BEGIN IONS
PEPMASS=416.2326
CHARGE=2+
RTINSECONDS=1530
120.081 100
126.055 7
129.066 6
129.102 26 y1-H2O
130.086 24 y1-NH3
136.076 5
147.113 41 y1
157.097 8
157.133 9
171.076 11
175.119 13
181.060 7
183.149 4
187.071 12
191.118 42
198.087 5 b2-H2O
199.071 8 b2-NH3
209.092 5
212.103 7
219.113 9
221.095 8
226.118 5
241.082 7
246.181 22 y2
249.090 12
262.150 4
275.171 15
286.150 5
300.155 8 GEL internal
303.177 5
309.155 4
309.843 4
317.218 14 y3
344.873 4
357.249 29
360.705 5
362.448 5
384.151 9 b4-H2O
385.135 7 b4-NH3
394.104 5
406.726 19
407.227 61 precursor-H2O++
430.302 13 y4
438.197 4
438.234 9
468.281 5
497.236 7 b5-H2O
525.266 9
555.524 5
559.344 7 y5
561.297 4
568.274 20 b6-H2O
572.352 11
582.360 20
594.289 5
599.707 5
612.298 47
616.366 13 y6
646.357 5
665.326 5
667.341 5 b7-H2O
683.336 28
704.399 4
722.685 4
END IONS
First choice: QSGELAVK [firm]
Modifications: none | Chemical formula: C35H62N10O13 | Mass error: +1.0 ppm | Backbone bonds with an ion: 6 of 7 | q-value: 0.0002 | Protein: SAM domain-containing protein (CHLRE_10g419950v5, A0A2K3D937) | Protein's organism: Chlamydomonas reinhardtii | Order not fixed by the main ion series: Q1-S2

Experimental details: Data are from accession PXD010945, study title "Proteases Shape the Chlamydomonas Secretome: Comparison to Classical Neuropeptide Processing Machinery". Sample source (organism): Chlamydomonas reinhardtii. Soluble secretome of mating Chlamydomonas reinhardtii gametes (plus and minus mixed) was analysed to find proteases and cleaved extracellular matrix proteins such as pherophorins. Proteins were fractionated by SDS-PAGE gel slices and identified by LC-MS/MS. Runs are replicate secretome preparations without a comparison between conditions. Experimental condition: material: soluble secretome of mating gametes; extract: SDS-PAGE gel slice, tryptic digest. Digested with trypsin. Data were collected on Orbitrap Fusion.